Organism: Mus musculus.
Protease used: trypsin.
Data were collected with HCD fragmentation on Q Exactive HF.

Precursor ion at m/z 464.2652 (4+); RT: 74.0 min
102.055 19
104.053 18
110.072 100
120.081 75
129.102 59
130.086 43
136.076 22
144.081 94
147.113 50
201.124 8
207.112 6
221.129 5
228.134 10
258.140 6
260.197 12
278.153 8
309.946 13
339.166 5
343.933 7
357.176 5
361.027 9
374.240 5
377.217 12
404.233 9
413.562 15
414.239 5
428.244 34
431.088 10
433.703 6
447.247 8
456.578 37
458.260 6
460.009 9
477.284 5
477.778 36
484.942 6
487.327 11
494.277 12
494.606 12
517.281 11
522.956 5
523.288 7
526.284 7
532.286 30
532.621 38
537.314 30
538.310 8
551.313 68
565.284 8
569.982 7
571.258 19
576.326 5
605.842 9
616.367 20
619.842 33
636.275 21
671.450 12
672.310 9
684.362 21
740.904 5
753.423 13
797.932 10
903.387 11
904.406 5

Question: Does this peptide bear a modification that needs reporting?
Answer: No reportable modification.

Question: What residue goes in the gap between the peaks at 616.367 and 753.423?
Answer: Between the peaks lies a gap of 137.056, matching histidine (H), for which the residue mass is 137.059.

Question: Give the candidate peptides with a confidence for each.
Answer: SRDRILNVFHELNLK, 0.99

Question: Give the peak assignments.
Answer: immonium E 102.055 | immonium H 110.072 | immonium F 120.081 | y1-H2O 129.102 | y1-NH3 130.086 | y1 147.113 | int. LN 228.134 | b4²⁺ 258.140 | y2 260.197 | int. ELN-H2O 339.166 | int. ELN 357.176 | y3 374.240 | y6²⁺ 377.217 | b10³⁺ 413.562 | b7²⁺ 428.244 | b11³⁺ 456.578 | precursor-NH3⁴⁺ 460.009 | b8²⁺ 477.778 | y4 487.327 | b12³⁺ 494.277 | b13³⁺ 532.286 | b13³⁺ 13C 532.621 | b9²⁺ 551.313 | b14³⁺ 569.982 | y5 616.367 | b10²⁺ 619.842 | b11²⁺ 684.362 | b12²⁺ 740.904 | y6 753.423 | b13²⁺ 797.932

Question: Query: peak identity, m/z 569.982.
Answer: It is b14³⁺ at m/z 569.982: the first 14 residues (SRDRILNVFHELNL), charge 3+.

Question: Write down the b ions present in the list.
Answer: b4, b7, b8, b9, b10, b11, b12, b13 and b14.

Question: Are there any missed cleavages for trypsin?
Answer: The missed-cleavage count is 2, with no cut after R2 and R4.